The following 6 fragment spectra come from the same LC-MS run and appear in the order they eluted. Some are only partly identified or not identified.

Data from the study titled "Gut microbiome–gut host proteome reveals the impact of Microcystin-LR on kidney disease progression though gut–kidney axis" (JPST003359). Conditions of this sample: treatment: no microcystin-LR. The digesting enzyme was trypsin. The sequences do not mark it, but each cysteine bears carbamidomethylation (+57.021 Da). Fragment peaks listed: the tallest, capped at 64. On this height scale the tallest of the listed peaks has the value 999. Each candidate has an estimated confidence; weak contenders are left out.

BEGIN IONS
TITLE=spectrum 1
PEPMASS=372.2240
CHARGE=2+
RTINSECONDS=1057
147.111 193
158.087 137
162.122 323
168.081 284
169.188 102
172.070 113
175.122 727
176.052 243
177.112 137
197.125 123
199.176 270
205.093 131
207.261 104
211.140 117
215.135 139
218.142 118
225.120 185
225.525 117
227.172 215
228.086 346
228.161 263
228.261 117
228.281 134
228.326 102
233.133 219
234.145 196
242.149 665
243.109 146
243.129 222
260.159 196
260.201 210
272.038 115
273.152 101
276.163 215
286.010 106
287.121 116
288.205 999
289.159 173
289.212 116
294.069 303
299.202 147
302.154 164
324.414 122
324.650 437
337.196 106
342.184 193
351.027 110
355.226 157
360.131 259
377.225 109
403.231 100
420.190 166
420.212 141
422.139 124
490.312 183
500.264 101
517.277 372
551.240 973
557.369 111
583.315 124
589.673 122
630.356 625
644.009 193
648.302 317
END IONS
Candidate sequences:
  ILGGIDR, tentative
Neutral mass: 742.433 Da
Assigned peaks: y1+ = 175.122 | y6+ = 630.356 | y5+ = 517.277 | b2+ = 227.172 | y3+ = 403.231

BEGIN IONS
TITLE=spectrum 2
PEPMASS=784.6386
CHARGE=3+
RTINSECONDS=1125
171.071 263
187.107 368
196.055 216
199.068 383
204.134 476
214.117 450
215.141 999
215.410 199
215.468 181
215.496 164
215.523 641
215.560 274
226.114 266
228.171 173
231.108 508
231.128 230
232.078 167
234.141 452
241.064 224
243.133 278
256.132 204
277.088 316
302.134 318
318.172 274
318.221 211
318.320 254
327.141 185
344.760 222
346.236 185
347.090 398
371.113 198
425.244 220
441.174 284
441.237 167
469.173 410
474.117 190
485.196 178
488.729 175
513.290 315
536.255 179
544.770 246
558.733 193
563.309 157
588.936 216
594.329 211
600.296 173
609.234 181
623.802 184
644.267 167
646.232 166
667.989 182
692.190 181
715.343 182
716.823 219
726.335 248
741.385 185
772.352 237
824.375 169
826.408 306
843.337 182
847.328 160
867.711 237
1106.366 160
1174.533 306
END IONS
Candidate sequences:
  CPEVCAEGCECDSGFLYNGK, fairly confident
Modifications: only the fixed ones
Calculated monoisotopic mass: 2350.8963 Da
Backbone bonds with an ion: 5 of 19
Neutral mass: 2350.894 Da
Assigned peaks: y2+ = 204.134 | y2-NH3+ = 187.107 | y3+ = 318.172 | y5+ = 594.329 | y6+ = 741.385 | b5+ = 646.232

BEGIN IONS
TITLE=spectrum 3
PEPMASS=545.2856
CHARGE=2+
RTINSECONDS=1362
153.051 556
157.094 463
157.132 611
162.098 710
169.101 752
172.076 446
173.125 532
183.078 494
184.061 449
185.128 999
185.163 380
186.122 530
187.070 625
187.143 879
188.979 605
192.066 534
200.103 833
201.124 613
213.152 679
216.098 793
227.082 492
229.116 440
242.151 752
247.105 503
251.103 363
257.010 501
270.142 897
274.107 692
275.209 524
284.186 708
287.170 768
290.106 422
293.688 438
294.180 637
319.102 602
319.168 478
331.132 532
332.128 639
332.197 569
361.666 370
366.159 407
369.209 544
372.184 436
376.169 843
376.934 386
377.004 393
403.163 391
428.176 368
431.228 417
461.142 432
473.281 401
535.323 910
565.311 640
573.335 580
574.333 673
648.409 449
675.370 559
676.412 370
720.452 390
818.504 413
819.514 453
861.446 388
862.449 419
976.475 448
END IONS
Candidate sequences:
  LDWTELGQK, fairly confident
Modifications: none
Calculated monoisotopic mass: 1088.5502 Da
Backbone bonds with an ion: 4 of 8
Neutral mass: 1088.557 Da
Assigned peaks: a2+ = 201.124 | y3+ = 332.197 | y6+ = 675.370 | y8+ = 976.475 | b2+ = 229.116 | y7+ isotope = 862.449 | y7++ = 431.228 | y7+ = 861.446

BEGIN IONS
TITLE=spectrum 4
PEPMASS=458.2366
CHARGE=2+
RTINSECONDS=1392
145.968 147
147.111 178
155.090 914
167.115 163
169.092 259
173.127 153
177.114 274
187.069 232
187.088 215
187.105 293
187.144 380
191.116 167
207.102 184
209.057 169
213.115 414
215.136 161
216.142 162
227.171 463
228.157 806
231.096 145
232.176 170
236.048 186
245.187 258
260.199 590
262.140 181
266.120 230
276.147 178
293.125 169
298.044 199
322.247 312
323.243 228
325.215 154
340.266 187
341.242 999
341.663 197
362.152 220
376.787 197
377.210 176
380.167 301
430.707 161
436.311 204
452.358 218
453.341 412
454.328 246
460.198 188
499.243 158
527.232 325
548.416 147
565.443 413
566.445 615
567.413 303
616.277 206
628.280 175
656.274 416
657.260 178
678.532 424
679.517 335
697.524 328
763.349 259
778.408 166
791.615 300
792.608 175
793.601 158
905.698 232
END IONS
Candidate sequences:
  HQNFEIK, fairly confident
Modifications: none
Calculated monoisotopic mass: 914.4610 Da
Backbone bonds with an ion: 6 of 6
Neutral mass: 914.459 Da
Assigned peaks: y2+ = 260.199 | b5+ = 656.274 | b4+ = 527.232 | b3+ = 380.167 | b2+ = 266.120 | b3-H2O+ = 362.152 | y1+ = 147.111 | a5+ = 628.280 | y6+ = 778.408

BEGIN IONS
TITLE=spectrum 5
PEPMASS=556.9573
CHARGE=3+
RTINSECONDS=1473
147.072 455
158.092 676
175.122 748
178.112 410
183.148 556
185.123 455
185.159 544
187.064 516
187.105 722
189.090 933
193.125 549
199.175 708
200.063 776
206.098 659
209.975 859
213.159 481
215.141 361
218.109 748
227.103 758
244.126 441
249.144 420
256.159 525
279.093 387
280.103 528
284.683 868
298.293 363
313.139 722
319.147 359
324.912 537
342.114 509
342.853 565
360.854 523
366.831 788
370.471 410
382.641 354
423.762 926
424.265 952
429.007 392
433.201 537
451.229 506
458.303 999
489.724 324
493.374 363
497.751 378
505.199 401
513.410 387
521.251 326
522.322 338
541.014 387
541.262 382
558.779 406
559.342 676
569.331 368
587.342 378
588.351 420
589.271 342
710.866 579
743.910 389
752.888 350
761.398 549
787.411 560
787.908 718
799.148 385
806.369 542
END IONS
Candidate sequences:
  FTDDQKAIYEAVLR, fairly confident
Modifications: none
Calculated monoisotopic mass: 1667.8519 Da
Backbone bonds with an ion: 6 of 13
Neutral mass: 1667.850 Da
Assigned peaks: y4+ = 458.303 | y1+ = 175.122 | y1-NH3+ = 158.092 | y12++ = 710.866 | y13++ = 761.398 | b7+ = 806.369 | b8-H2O++ = 451.229 | y5+ = 587.342 | y5-H2O+ = 569.331 | y13-NH3++ = 752.888

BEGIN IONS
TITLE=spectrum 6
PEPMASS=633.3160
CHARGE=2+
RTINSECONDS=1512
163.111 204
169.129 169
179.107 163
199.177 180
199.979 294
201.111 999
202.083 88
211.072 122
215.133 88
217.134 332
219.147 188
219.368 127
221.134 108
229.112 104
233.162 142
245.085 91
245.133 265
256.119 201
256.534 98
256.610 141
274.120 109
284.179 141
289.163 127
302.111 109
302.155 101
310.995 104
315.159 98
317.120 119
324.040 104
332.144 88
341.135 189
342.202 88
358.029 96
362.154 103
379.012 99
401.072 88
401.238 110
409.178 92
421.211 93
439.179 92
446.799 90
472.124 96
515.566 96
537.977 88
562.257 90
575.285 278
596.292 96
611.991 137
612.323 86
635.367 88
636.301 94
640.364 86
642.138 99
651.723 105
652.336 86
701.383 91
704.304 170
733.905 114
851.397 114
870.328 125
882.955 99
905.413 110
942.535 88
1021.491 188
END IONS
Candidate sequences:
  LMGLFEPAEMK, fairly confident
Modifications: none
Calculated monoisotopic mass: 1264.6196 Da
Backbone bonds with an ion: 4 of 10
Neutral mass: 1264.617 Da
Assigned peaks: a2+ = 217.134 | y5+ = 575.285 | b2+ = 245.133 | y9+ = 1021.491 | y7+ = 851.397 | b3+ = 302.155